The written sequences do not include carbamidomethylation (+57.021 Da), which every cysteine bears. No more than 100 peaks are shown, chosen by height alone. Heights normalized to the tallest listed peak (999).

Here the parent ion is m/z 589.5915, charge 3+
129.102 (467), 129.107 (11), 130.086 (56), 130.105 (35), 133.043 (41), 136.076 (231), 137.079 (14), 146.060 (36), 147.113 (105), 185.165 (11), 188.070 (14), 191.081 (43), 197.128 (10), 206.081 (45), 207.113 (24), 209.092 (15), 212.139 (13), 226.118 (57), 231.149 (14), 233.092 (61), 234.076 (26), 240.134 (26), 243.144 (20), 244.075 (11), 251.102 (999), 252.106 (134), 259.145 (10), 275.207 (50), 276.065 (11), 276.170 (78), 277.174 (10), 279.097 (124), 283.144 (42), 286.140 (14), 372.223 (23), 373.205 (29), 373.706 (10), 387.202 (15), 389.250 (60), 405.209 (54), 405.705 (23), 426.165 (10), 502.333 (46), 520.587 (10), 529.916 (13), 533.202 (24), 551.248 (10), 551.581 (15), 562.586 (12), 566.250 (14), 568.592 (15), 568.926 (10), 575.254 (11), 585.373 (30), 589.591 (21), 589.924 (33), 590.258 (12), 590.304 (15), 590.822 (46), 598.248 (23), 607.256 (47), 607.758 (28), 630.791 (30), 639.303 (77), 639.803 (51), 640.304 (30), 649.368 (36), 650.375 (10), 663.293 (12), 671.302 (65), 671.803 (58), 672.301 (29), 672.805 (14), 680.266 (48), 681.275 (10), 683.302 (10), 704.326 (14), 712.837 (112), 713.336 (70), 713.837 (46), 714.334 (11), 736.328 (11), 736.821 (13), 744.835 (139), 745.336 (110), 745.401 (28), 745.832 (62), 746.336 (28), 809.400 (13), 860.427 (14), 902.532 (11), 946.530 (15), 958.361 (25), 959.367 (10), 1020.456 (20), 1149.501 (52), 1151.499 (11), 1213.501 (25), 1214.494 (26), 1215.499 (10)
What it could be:
1) DYFKECDCM(ox)LNKK (0.99)
Modifications: oxidation on M9; Theoretical neutral mass: 1765.7474 Da; Error: +3.0 ppm; Matched intensity: 81%; Protein match: Triosephosphate isomerase (tpiA, C7GDN1); Taxon: Roseburia intestinalis
Fragment ions: y(1) 147.11 | y(2) 275.21 | y(3) 389.25 | y(4) 502.33 | y(5) 649.37 | y(6) 809.40 | y(9) 1213.50 | y(9)++ 607.26 | y(10)++ 671.30 | y(11)++ 744.84 | y(12)+++ 551.25 | b(2) 279.10 | b(3) 426.17 | b(5) 683.30 | b(7) 958.36 | y(1)-H2O 129.10 | y(1)-NH3 130.09 | y(3)-NH3 372.22 | y(5)-CH4SO 585.37 | y(6)-CH4SO 745.40 | y(7)-CH4SO 860.43 | y(8)-CH4SO 1020.46 | y(9)-CH4SO 1149.50 | y(9)-CH4SO++ 575.25 | y(9)-H2O++ 598.25 | y(10)-CH4SO++ 639.30 | y(11)-CH4SO++ 712.84 | y(11)-NH3++ 736.33 | a(2) 251.10 | p+++ 589.59 | int. NK 243.14 | int. CD 276.07 | int. FK 276.17 | int. KECD 533.20 | imm(C(cam)) 133.04 | imm(Y) 136.08 | y(1)-H2O isotope 130.11 | imm(Y) isotope 137.08 | a(2) isotope 252.11 | int. FK isotope 277.17 | y(12)+++ isotope 551.58 | p+++ isotope 589.92 | p+++ 2nd isotope 590.26 | y(9)++ isotope 607.76 | y(10)-CH4SO++ isotope 639.80 | y(10)-CH4SO++ 2nd isotope 640.30 | y(5) isotope 650.38 | y(10)++ isotope 671.80 | y(10)++ 2nd isotope 672.30 | y(10)++ 3rd isotope 672.81 | y(11)-CH4SO++ isotope 713.34 | y(11)-CH4SO++ 2nd isotope 713.84 | y(11)-CH4SO++ 3rd isotope 714.33 | y(11)++ isotope 745.34 | y(11)++ 2nd isotope 745.83 | y(11)++ 3rd isotope 746.34 | b(7) isotope 959.37 | y(9) isotope 1214.49 | y(9) 2nd isotope 1215.50

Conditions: Sample organism: Roseburia intestinalis L1-82. Recorded for this sample: strain: L1-82; genome: PRJNA30005; medium: YCFA with 0.5% glucose; time: mid-exponential phase. Cleaved with trypsin. Peptides were fragmented with HCD and the spectra were recorded on Q Exactive.